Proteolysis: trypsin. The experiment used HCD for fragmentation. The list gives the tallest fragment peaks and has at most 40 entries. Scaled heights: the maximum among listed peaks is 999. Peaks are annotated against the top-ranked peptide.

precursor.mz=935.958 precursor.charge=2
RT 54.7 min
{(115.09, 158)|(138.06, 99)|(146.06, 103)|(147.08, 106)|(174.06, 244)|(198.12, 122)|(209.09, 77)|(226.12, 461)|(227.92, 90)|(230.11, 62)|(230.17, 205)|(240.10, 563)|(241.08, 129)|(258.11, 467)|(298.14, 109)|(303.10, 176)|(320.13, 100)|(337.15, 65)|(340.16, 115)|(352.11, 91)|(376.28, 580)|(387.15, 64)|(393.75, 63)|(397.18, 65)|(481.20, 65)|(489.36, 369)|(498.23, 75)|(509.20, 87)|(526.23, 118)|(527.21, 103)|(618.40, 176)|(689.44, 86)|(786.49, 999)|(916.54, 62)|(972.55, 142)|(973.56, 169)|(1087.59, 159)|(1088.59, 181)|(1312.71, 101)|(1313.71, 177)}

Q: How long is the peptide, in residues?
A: Residue count: 14.

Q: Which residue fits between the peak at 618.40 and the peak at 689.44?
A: The difference is 71.04, which corresponds to alanine (A), residue mass 71.04.

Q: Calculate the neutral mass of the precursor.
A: 1869.901 Da, calculated as (m/z − 1.00728) × 2.

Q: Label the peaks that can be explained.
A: 376.28 y1 +K[TMT6plex]; 489.36 y2 +I; 618.40 y3 +E; 689.44 y4 +A; 786.49 y5 +P; 972.55 y7 +GE; 174.06 b1 +[Acetyl]-M; 303.10 b2 +E; 146.06 a1; 298.14 EPA internal; 340.16 PQN internal; 387.15 EQE internal; 397.18 PQNG internal; 526.23 PQNGE internal; 230.17 cleaved tag; 973.56 y7 13C

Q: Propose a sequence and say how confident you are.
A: [Acetyl]-MEQEPQNGEPAEIK[TMT6plex] (very high, 99%)

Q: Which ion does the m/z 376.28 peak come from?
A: The peak at m/z 376.28 is the ion y1, which here means the last residue (K), charge 1+.

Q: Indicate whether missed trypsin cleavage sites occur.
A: None.